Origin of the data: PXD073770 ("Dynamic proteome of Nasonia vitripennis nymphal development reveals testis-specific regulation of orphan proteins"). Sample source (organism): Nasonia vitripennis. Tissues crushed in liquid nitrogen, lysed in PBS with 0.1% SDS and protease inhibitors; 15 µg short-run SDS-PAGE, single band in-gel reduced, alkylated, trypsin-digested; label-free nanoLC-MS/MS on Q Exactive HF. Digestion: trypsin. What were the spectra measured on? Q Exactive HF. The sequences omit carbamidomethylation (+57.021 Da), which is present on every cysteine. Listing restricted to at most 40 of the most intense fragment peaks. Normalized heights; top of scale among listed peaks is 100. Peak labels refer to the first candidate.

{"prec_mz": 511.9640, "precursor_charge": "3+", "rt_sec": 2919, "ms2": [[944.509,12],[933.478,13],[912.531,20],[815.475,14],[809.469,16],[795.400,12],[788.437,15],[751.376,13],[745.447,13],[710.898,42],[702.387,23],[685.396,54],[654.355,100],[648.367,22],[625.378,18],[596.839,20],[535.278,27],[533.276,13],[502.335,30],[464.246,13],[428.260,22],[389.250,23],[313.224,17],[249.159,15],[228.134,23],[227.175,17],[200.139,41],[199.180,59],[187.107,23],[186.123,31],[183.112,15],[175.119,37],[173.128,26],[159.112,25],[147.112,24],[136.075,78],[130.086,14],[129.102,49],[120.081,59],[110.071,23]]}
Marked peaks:
ion	m/z
y1	175.12
y3	389.25
y4	502.34
y10^2	596.84
y11^2	654.36
y12^2	710.90
b2	227.18
b8	933.48
y3-H2O^2	186.12
y8-H2O^2	428.26
y12-NH3^2	702.39
a2	199.18
immonium Y	136.08
Best candidate: LIDRYQSGVLLTR
Match confidence: firm, 99%
Lower-ranked matches: none found
Chemical formula: C68H116N20O20 | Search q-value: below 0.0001 | Order taken from the database: R4-G8, L11-T12
Likely also present: RINQIYVIATSTR [z=3] - y4 464.25, b5 625.38, y6 648.37, b6 788.44